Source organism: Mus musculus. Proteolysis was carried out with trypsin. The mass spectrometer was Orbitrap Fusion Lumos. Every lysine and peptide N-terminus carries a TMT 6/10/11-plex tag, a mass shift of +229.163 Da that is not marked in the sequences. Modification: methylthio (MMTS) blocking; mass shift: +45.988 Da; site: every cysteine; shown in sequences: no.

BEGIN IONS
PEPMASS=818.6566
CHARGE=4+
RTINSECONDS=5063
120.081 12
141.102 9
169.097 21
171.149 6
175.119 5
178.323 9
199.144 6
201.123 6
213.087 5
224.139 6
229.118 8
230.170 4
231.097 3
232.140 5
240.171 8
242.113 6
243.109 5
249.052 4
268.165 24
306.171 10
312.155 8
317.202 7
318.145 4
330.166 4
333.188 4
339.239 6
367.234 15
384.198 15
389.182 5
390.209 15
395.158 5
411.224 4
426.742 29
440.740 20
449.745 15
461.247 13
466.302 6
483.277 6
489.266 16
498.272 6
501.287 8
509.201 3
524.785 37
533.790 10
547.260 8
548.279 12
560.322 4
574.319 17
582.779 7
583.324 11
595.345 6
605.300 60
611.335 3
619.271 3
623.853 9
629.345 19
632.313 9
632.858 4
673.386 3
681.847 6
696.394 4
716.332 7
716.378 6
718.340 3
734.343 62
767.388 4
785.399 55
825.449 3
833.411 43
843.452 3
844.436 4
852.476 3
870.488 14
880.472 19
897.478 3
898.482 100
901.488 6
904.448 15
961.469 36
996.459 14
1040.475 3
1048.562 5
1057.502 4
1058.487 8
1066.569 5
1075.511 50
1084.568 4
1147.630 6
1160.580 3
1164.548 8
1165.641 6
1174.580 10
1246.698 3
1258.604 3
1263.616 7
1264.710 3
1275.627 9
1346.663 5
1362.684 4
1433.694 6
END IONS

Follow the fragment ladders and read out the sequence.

The precursor appears at m/z 818.6566 with charge 4+; its neutral mass is 3270.597 Da.

y series, C-terminal end first, starting from the mass of water plus a proton (19.018):
y1 175.119: +156.101 = R
y2 232.140: +57.021 = G
y3 333.188: +101.048 = T
y4 390.209: +57.021 = G
y5 461.247: +71.038 = A
y6 548.279: +87.032 = S
y7 605.300: +57.021 = G
y8 734.343: +129.043 = E
y9 833.411: +99.068 = V
y10 904.448: +71.037 = A
y11 961.469: +57.021 = G
y12 1075.511: +114.042 = N
y13 1174.580: +99.069 = V
y14 1275.627: +101.047 = T
y15 1346.663: +71.036 = A
y16 1433.694: +87.031 = S
MH+ minus the last y ion: 1837.91 = an unassigned stretch

With a proton (1.007) as the starting point, the b ladder from the N-terminus reads:
b1 317.202: +316.195 = S with the terminal +229.16
b3 501.287: +184.085 = tentatively P + S, order unknown
b4 629.345: +128.058 = Q
b5 716.378: +87.033 = S
b 996.459: +280.081 = an unassigned stretch
b 1164.548: +168.089 = tentatively A + P, order unknown
b 1263.616: +99.068 = V
b 1362.684: +99.068 = V

Between the cleavages of b 1362.684 and y 1433.694, by the precursor mass: 476.23 = an unassigned stretch

Together the steps give S<184.085>QS<280.081><168.089>VV<476.23>SATVNGAVEGSAGTGR, with each open stretch written as its mass.

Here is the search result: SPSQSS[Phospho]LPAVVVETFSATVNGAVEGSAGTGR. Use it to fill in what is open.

PS accounts for the 184.085 gap (calc. 184.085).
S[Phospho]L accounts for the 280.081 gap (calc. 280.082).
PA accounts for the 168.089 gap (calc. 168.090).
VETF accounts for the 476.23 gap (calc. 476.227).
Calculated mass 3270.597 Da; observed 3270.597 Da.

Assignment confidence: 0.90
Not ruled out: SPSQS[Phospho]SLPAVVVETFSATVNGAVEGSAGTGR [0.10]
Marked peaks (top candidate):
imm. F: 120.081
internal PA-CO: 141.102
internal PA: 169.097
internal VV-CO: 171.149
y1: 175.119
internal VV: 199.144
internal TV: 201.123
internal ET-H2O: 213.087
internal VE: 229.118
whole tag: 230.170
internal ET: 231.097
y2: 232.140
internal NGA: 243.109
internal PAV: 268.165
internal VET-H2O: 312.155
b1: 317.202
internal VET: 330.166
y3: 333.188
internal PAVV: 367.234
y4: 390.209
y5: 461.247
internal PAVVV: 466.302
b3-H2O: 483.277
b3: 501.287
y6: 548.279
internal PAVVVE: 595.345
y7: 605.300
b4-H2O: 611.335
b4: 629.345
y8-H2O: 716.332
b5: 716.378
y8: 734.343
b6-H3PO4: 785.399
y9: 833.411
b7-H3PO4: 898.482
y10: 904.448
y11: 961.469
b7: 996.459
y12-H2O: 1057.502
y12-NH3: 1058.487
b9-H3PO4: 1066.569
y12: 1075.511
b9: 1164.548
b10-H3PO4: 1165.641
y13: 1174.580
y14-NH3: 1258.604
b10: 1263.616
b11-H3PO4: 1264.710
y14: 1275.627
y15: 1346.663
b11: 1362.684
y16: 1433.694